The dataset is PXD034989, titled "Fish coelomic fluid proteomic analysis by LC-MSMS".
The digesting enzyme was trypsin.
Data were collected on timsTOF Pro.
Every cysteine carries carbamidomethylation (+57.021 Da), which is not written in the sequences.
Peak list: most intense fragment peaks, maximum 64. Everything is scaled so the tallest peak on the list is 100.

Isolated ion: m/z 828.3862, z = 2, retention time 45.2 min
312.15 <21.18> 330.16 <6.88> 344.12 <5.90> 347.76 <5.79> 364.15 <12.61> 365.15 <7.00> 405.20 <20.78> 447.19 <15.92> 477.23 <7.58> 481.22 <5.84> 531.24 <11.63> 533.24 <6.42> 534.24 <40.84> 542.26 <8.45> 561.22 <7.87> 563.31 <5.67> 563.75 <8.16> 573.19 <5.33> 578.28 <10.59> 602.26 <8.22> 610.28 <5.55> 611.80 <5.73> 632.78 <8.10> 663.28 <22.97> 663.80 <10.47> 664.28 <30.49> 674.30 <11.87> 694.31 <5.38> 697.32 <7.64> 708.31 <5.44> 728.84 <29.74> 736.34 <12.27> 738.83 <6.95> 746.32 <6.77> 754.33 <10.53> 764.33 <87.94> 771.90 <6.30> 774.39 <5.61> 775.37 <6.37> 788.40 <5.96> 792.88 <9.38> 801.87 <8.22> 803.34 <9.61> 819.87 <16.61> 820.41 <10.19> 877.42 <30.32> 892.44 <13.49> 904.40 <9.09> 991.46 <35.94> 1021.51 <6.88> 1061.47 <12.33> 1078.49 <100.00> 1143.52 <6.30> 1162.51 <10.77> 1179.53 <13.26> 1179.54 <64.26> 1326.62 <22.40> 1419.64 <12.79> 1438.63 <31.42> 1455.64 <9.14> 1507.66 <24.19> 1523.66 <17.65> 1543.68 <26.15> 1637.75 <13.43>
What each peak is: [(405.20, "y3 +EEK"), (534.24, "y4 +E"), (663.28, "y5 +E"), (764.33, "y6 +T"), (877.42, "y7 +L"), (991.46, "y8 +N"), (1078.49, "y9 +S"), (1179.54, "y10 +T"), (1326.62, "y11 +F"), (663.80, "y11(2+)"), (1455.64, "y12 +E"), (330.16, "b3 +ISE"), (477.23, "b4 +F"), (578.28, "b5 +T"), (892.44, "b8 +SNL"), (746.32, "y6-H2O"), (1061.47, "y9-NH3"), (531.24, "y9-NH3(2+)"), (1162.51, "y10-NH3"), (1438.63, "y12-NH3"), (312.15, "b3-H2O"), (819.87, "p-NH3(2+)"), (364.15, "internal-SEF")]
Candidates:
1. ISEFTSNLTEEEEK: 99%
Modified residues: none
Elemental formula: C70H110N16O30
Monoisotopic mass: 1654.7574 Da
Cleavages seen: 10 of 13
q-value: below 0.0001
Stretches of unproven order: I1-S2, E12-K14